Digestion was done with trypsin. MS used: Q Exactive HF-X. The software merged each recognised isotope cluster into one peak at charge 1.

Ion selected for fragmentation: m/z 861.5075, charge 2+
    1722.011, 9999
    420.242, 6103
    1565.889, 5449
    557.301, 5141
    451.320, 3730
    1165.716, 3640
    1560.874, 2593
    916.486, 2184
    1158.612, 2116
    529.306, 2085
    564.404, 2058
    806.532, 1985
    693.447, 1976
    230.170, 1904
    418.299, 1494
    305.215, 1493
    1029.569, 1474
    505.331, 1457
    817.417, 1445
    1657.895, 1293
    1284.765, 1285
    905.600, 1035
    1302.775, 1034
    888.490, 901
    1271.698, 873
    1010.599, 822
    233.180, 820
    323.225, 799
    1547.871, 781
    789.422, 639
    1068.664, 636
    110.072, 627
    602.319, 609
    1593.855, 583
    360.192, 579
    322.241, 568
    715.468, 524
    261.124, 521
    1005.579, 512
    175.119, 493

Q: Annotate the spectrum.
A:
y1+ +K(+304.21): 451.320
y2+ +I: 564.404
y3+ +E: 693.447
y4+ +I: 806.532
y5+ +V: 905.600
y6+ +Y: 1068.664
y7+ +P: 1165.716
y8+ +H: 1302.775
b1+ +(+304.21)-D: 420.242
b2+ +H: 557.301
b4+ +PY: 817.417
b5+ +V: 916.486
b6+ +I: 1029.569
b7+ +E: 1158.612
b8+ +I: 1271.698
y8-H2O+: 1284.765
a2+: 529.306
a4+: 789.422
a5+: 888.490
p+: 1722.011
int. PY: 261.124
int. PYV: 360.192
int. PYVIE: 602.319
imm H: 110.072
tag ion: 305.215

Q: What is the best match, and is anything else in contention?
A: (+304.21)-DHPYVIEIK(+304.21)
Match probability: 0.99